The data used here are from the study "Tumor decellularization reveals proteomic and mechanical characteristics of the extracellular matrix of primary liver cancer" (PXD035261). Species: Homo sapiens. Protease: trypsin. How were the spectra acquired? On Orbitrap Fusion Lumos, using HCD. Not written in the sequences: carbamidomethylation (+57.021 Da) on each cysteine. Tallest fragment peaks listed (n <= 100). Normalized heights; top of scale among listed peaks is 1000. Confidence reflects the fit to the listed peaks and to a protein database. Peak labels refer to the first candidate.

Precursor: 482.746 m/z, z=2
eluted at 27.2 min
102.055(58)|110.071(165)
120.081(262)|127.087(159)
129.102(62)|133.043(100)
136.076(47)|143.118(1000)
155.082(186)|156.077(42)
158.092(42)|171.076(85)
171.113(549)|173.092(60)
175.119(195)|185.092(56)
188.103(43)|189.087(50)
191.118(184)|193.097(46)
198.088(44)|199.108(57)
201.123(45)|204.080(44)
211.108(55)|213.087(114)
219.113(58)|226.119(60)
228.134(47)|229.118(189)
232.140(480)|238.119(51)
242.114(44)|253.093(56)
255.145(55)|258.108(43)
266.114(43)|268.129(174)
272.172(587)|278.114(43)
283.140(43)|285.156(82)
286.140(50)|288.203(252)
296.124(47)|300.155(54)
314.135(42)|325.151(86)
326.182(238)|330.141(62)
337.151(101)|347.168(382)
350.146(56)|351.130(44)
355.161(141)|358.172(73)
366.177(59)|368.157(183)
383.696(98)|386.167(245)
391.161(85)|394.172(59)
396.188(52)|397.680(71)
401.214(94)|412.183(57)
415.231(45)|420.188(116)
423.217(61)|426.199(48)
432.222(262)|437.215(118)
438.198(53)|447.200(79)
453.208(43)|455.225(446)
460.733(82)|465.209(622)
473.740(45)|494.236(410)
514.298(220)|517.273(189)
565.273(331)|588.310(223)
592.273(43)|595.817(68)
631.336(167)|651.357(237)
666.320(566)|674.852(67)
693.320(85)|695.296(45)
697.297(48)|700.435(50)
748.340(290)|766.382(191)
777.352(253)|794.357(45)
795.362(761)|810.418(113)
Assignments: y1 at 175.12 | y2 at 272.17 | y3 at 401.21 | y4 at 514.30 | y5 at 651.36 | y5^2 at 326.18 | y6 at 766.38 | y6^2 at 383.70 | y7^2 at 432.22 | b2 at 199.11 | b3 at 314.14 | b6 at 693.32 | b6^2 at 347.17 | y1-NH3 at 158.09 | y2-NH3 at 255.15 | y7-H2O^2 at 423.22 | b3-H2O at 296.12 | a2 at 171.11 | a3 at 286.14 | p-H2O^2 at 473.74 | internal PDH at 350.15 | internal DHL at 366.18 | internal PDHLE at 592.27 | immonium E at 102.06 | immonium H at 110.07
Shortlist:
#1 TPDHLEPR, probability 0.99
Chemical formula: C41H65N13O14 | Calculated monoisotopic mass: 963.4774 Da | Explained intensity: 26% | Cleavages seen: 7 of 7 | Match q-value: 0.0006 | Protein's organism: Homo sapiens | Observed mass: 963.477 Da | Termini: one end was not made by the enzyme